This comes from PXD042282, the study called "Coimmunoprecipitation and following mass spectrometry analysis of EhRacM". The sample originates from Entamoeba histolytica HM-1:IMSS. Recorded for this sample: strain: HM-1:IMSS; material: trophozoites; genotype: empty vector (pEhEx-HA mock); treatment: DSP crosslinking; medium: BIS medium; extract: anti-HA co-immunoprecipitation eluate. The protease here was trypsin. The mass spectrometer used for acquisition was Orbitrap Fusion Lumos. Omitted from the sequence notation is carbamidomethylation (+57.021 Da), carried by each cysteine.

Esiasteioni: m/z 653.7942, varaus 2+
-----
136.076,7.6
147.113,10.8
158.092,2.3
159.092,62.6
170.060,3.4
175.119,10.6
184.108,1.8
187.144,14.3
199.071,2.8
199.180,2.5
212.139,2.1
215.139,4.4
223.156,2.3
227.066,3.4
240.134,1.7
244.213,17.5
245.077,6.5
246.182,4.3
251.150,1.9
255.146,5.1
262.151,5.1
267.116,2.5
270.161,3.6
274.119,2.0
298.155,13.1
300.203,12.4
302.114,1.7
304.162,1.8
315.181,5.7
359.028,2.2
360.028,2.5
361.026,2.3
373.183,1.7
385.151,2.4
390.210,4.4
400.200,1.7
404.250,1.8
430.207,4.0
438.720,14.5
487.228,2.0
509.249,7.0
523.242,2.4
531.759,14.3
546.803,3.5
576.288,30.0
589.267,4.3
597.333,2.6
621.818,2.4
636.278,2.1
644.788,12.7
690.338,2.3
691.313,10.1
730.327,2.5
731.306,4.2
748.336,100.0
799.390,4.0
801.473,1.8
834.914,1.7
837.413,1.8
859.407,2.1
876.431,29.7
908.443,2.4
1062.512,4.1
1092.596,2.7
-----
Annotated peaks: {"y1 +R": 175.119, "y2 +S": 262.151, "y3 +Q": 390.210, "y4 +W": 576.288, "y5 +D": 691.313, "y6 +G": 748.336, "y7 +K": 876.431, "y7++": 438.720, "y8 +W": 1062.512, "y8++": 531.759, "y9++ +D": 589.267, "b2 +ED": 245.077, "b6": 731.306, "y1-NH3": 158.092, "y3-NH3": 373.183, "y6-H2O": 730.327, "y7-NH3": 859.407, "y7-NH3++": 430.207, "y8-NH3++": 523.242, "b2-H2O": 227.066, "parent-H2O++": 644.788, "internal-DW-CO": 274.119, "internal-DW": 302.114, "internal-WK": 315.181, "internal-DWKG": 487.228, "imm W": 159.092}
Putative peptide: EDWKGDWQSR (confidence 0.99)
Chemical formula: C57H79N17O19
Calculated monoisotopic mass: 1305.5738 Da
Precursor error: +0.0 ppm
Share of listed intensity explained: 68%
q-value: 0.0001
Neutral mass: 1305.574 Da